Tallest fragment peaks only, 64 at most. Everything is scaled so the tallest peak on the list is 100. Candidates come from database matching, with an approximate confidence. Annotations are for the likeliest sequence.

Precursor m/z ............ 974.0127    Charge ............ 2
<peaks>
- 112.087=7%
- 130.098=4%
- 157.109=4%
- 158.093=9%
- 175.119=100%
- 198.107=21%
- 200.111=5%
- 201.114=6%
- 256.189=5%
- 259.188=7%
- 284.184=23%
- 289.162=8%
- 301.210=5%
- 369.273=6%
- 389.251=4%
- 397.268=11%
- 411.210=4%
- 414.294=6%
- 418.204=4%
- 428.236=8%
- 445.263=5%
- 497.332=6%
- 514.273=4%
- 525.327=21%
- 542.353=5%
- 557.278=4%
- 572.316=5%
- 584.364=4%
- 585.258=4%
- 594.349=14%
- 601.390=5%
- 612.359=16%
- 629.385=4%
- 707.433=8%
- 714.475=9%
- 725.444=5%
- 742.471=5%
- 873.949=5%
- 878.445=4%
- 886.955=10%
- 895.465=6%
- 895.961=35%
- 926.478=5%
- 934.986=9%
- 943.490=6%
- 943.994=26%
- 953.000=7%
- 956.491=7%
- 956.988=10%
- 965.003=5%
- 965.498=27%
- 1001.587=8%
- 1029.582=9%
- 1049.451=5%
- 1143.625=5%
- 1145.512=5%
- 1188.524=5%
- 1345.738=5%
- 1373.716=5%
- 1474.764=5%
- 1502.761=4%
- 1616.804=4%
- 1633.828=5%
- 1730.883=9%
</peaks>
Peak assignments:
y1 +R	175.119
y3 +NR	445.263
b1 +(itraq4)-R	301.210
b2 +L	414.294
b3 +Q	542.353
b4 +S	629.385
b5 +I	742.471
b8 +GTE	1029.582
b9 +N	1143.625
b9^2	572.316
b11 +TE	1373.716
b12 +E	1502.761
b13 +N	1616.804
b14^2 +R	886.955
y1-18	157.109
y1-17	158.093
y3-17	428.236
y4-17	557.278
y10-17	1188.524
b2-17	397.268
b3-17	525.327
b4-17	612.359
b5-17	725.444
b14-17^2	878.445
a4	601.390
a5	714.475
a8	1001.587
a12	1474.764
precursor-18^2	965.003
precursor-17^2	965.498
R-17 immonium	112.087
Leading candidate: (itraq4)-RLQSIGTENTEENRR (confidence 99%)
Modified residues: an iTRAQ 4-plex tag on the N-terminus
Chemical formula: C75[13C]3H135N28[15N]O29
Share of listed intensity explained: 54%
Backbone bonds with an ion: 11 of 14
Residues whose order the peaks leave open: G6-E8, T10-E11

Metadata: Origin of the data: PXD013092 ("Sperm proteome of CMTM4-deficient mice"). The analysed material came from Mus musculus. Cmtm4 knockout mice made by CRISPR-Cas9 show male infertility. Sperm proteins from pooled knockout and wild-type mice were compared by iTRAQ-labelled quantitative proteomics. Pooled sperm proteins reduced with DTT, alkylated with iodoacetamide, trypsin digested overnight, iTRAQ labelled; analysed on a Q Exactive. The peptides result from digestion with trypsin. Instrument used: Q Exactive.